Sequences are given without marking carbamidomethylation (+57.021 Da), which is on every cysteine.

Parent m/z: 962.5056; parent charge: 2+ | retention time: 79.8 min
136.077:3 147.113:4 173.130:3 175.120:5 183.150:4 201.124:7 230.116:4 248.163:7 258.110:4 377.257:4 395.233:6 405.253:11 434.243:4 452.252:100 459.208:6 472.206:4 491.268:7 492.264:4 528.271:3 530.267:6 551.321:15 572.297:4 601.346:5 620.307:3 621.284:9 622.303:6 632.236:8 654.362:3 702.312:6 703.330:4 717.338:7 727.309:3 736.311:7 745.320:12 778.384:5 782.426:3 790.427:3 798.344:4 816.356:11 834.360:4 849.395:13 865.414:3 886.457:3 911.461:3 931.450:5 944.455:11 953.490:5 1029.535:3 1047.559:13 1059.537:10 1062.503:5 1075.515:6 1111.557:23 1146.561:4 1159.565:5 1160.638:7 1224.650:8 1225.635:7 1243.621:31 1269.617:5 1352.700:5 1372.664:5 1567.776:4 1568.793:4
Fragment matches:
m/z 175.120: y1
m/z 492.264: y4
m/z 790.427: y7
m/z 953.490: y8
m/z 1111.557: y10
m/z 1224.650: y11
m/z 1352.700: y12
m/z 201.124: b2
m/z 459.208: b4
m/z 572.297: b5
m/z 1047.559: y10-CH4SO
m/z 173.130: a2
m/z 136.077: Imm-Y
Peptide call: SLEELQIGTYANIAM[Oxidation]VR
Confidence: good
Modified residues: oxidation on M15 | Intensity explained: 18% | Bond coverage: 9 of 16 | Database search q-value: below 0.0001 | Protein match: 5'-AMP-activated protein kinase subunit gamma-1 (PRKAG1, P54619) | Measured neutral mass: 1922.997 Da | Residues whose order the peaks leave open: S1-L2, G8-T9, A11-I13, A14-V16
Probably co-isolated: ALDEVTSSQPPPLPPPPPPAQETQEPSPILDSEETR/4 at m/z 962.49, with b5 528.271, y5 621.284, y6 736.311, y7 849.395, y9 1059.537, y10 1146.561, y11 1243.621, y12 1372.664

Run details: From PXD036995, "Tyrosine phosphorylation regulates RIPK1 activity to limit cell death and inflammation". In terms of species, the sample is from Homo sapiens. Recorded for this sample: strain: HEK293T; material: cells; genotype: overexpression of Flag-tagged human RIPK1; treatment: anti-Flag pull-down of Flag-RIPK1; extract: anti-Flag immunoprecipitate, in-gel tryptic digest. Digested with trypsin. For these measurements the instrument was Orbitrap Fusion and fragmentation was done by HCD.